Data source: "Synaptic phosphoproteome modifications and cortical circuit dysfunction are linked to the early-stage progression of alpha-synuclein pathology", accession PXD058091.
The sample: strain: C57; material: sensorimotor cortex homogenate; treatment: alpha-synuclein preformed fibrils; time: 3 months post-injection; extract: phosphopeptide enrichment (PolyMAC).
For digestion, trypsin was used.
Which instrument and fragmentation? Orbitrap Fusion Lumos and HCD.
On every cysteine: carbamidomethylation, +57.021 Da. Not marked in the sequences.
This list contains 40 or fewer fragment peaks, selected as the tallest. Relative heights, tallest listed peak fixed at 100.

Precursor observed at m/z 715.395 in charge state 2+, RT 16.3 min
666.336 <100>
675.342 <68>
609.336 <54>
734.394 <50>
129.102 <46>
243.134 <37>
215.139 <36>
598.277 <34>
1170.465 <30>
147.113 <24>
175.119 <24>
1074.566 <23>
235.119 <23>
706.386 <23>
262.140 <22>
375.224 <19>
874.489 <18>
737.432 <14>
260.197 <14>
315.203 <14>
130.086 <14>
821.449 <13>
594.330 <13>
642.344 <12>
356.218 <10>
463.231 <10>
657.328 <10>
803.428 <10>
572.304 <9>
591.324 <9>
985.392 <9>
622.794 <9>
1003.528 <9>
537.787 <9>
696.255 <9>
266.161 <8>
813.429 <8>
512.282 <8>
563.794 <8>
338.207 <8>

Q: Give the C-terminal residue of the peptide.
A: Residue: lysine (K).

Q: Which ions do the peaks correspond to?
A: 129.102 is y1-H2O, 130.086 is y1-NH3, 147.113 is y1, 215.139 is a2, 235.119 is int(PH), 243.134 is b2, 262.140 is y2, 266.161 is int(HK), 338.207 is b3-H2O, 356.218 is b3, 375.224 is y3, 463.231 is int(PHID), 512.282 is y4, 537.787 is y9 2+, 591.324 is y5-H2O, 594.330 is y10 2+, 609.336 is y5, 642.344 is b11 2+, 675.342 is b6-H2O, 706.386 is precursor-H2O 2+, 737.432 is y6, 821.449 is b7, 874.489 is y7, 1003.528 is y8, 1074.566 is y9

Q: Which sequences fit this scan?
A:
#1 ELIAEHKPHIDK 99%

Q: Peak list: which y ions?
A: y1, y2, y3, y4, y5, y6, y7, y8, y9 and y10.

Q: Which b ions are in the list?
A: b2, b3, b7 and b11.

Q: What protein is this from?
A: Dystonin (Dst, Q91ZU6), residues 5807 to 5818.